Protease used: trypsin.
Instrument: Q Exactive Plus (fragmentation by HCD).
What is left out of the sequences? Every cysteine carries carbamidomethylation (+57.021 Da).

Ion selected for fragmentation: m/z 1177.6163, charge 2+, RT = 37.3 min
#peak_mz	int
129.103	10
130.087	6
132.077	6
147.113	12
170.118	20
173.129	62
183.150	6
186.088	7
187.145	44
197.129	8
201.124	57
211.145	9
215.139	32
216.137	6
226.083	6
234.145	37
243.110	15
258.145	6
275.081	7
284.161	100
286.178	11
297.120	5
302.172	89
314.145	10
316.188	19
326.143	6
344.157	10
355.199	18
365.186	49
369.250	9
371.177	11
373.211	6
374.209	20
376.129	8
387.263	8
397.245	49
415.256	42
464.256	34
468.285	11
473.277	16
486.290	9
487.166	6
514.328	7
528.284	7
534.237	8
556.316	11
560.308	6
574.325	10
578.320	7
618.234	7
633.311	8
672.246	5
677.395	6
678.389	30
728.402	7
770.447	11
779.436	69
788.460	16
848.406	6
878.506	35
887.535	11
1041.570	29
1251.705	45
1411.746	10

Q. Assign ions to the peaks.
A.
ion	m/z
y1	147.113
y2	234.145
y3	365.186
y4	464.256
y5	678.389
y6	779.436
y7	878.506
y8	1041.570
y10	1251.705
y11	1411.746
b2	201.124
b3	302.172
b4	415.256
b5	486.290
b7	728.402
y1-H2O	129.103
y1-NH3	130.087
y2-H2O	216.137
b3-H2O	284.161
b4-H2O	397.245
b5-H2O	468.285
a2	173.129
a4	387.263
int PL-CO	183.150
int AN	186.088
int IT-CO	187.145
int IT-H2O	197.129
int PL	211.145
int IT	215.139
int NQ	243.110
int NC	275.081
int TIA	286.178
int ANQ	314.145
int TK(hib)	316.188
int NQT	344.157
int CPL	371.177
int PLY	374.209
int TNC	376.129
int PLYV	473.277
int VTK(hib)V	514.328
int CPLY	534.237
int PLYVT	574.325
int YVTK(hib)	578.320
int PLYVTK(hib)	788.460

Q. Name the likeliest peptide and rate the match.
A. SITIANQTNCPLYVTK(hib)VMSK
Confidence in the match: 0.90